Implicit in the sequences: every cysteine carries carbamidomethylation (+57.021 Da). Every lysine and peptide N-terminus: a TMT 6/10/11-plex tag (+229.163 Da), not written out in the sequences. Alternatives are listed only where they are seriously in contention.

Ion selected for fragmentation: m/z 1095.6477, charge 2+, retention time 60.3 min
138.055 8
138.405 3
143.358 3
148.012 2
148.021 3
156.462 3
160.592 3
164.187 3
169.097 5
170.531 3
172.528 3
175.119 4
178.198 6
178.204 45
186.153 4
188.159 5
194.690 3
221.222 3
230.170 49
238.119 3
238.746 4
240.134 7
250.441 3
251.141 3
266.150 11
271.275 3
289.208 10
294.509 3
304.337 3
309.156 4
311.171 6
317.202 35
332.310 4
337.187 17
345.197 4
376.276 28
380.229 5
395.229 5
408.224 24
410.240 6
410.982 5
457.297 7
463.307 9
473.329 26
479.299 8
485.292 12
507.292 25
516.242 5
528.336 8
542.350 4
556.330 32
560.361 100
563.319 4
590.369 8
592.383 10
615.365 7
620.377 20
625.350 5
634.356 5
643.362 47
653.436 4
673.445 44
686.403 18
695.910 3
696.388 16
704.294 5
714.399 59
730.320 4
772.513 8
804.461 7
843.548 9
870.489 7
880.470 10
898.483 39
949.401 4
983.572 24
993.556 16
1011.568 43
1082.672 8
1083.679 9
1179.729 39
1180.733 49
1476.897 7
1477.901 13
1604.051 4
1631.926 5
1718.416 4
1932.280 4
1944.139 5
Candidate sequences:
1) SPAASAPSLPPAAAVLPSK (confidence 0.99)
Modified residues: only the fixed ones
Elemental formula: C94[13C]8H170N22[15N]2O28
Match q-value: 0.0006
From protein: Reticulon-4 (Rtn4, Q99P72)
Protein positions: 109-127
Observed mass: 2189.281 Da
Stretches of unproven order: P2-A3, P7-S8, P11-A13
Matched peaks:
376.28	y1
463.31	y2
560.36	y3
673.45	y4
772.51	y5
843.55	y6
1082.67	y9
1179.73	y10
590.37	y10 2+
1476.90	y13
317.20	b1
485.29	b3
556.33	b4
643.36	b5
714.40	b6
898.48	b8
1011.57	b9
542.35	y3-H2O
625.35	b5-H2O
696.39	b6-H2O
880.47	b8-H2O
993.56	b9-H2O
289.21	a1
457.30	a3
528.34	a4
615.37	a5
686.40	a6
870.49	a8
983.57	a9
169.10	int(PA)
240.13	int(PAA)
266.15	int(PPA)
311.17	int(PAAA)
337.19	int(PPAA)
395.23	int(PSLP)
408.22	int(PPAAA)
410.24	int(PAAAV)
507.29	int(PPAAAV)
563.32	int(PSLPPA)
230.17	intact tag
1083.68	y9 13C
1180.73	y10 13C

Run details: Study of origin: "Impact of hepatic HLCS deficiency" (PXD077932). Sample organism: Mus musculus. Sample details: run type: fraction series; material: liver; genotype: Hlcs floxed; time: 24 h fasted; tmt mix: eGFP-injected control and iCre-injected Hlcs liver knockout; fraction: 9. The protein sample was treated with trypsin for digestion. Fragmentation was carried out by HCD, with Orbitrap Fusion Lumos as the instrument.